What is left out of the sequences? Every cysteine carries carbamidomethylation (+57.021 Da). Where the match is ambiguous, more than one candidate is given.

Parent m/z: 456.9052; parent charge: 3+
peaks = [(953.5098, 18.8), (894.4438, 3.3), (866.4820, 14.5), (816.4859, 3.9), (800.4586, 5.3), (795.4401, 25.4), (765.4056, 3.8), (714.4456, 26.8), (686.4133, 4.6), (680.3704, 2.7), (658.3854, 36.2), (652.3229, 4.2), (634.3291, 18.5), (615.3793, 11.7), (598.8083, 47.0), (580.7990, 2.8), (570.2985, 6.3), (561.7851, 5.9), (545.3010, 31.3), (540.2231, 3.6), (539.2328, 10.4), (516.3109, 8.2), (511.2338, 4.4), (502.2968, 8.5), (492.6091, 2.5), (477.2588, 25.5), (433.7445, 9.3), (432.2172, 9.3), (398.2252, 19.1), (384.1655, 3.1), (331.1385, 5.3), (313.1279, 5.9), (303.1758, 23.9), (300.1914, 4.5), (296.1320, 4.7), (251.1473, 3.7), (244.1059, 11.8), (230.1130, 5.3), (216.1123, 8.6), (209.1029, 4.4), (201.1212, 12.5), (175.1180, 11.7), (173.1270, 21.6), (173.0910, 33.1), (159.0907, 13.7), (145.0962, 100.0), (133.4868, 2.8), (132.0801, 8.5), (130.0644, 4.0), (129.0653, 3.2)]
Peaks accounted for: 175.1180: y1 +R | 303.1758: y2 +Q | 432.2172: y3 +E | 545.3010: y4 +I | 658.3854: y5 +I | 795.4401: y6 +H | 398.2252: y6²⁺ | 866.4820: y7 +A | 433.7445: y7²⁺ | 953.5098: y8 +S | 477.2588: y8²⁺ | 570.2985: y9²⁺ +W | 598.8083: y10²⁺ +G | 634.3291: y11²⁺ +A | 173.0910: b2 +TA | 230.1130: b3 +G | 561.7851: y9-NH3²⁺ | 145.0962: a2 | 129.0653: int AG | 209.1029: int AH | 216.1123: int GW-CO | 244.1059: int GW | 251.1473: int HI | 296.1320: int SAH | 313.1279: int GWS-H2O | 331.1385: int GWS | 159.0907: W immonium
Proposed sequence: TAGWSAHIIEQR, probability 0.99
PTMs: none | Chemical formula: C60H93N19O18 | Calculated mass: 1367.6946 Da | Error: -0.6 ppm | Share of listed intensity explained: 75% | Backbone bonds with an ion: 11 of 11 | Residues whose order the peaks leave open: none
Another precursor seems to contribute: TVVVLVER [z=2] - 201.1212: b2 | 300.1914: b3 | 516.3109: y4 | 615.3793: y5 | 714.4456: y6

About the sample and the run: Enzyme: trypsin. Spectra from Orbitrap Exploris 480, fragmentation method HCD.